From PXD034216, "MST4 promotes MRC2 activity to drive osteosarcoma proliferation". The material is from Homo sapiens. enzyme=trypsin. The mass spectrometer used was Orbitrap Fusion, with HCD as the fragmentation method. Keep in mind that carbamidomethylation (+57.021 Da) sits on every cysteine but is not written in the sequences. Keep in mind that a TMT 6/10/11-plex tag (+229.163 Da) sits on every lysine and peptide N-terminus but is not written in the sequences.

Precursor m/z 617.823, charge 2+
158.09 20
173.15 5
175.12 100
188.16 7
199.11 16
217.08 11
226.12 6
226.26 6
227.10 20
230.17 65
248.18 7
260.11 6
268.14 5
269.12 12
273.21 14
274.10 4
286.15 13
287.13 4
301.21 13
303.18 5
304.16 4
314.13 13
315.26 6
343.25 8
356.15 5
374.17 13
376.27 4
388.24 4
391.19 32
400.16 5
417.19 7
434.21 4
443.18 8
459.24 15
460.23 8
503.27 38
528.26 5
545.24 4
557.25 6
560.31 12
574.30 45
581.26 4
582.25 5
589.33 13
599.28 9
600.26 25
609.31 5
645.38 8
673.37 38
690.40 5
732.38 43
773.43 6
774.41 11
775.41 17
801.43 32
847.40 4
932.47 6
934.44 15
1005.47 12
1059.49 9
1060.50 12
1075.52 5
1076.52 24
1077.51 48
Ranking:
1. ASDAVQMQR 0.99
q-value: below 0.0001 | Protein match: Fanconi anemia group A protein (FANCA, O15360) | Species: Homo sapiens | Observed mass: 1233.631 Da | Order not shown by the fragments: none
Annotation: 158.09 = y(1)-NH3; 175.12 = y(1); 230.17 = intact tag; 260.11 = int. QM; 273.21 = a(1); 274.10 = int. SDA; 286.15 = y(2)-NH3; 301.21 = b(1); 303.18 = y(2); 388.24 = b(2); 417.19 = y(3)-NH3; 434.21 = y(3); 503.27 = b(3); 574.30 = b(4); 609.31 = parent-NH3++; 645.38 = a(5); 673.37 = b(5); 732.38 = y(6); 773.43 = a(6); 801.43 = b(6); 847.40 = y(7); 932.47 = b(7); 934.44 = y(8)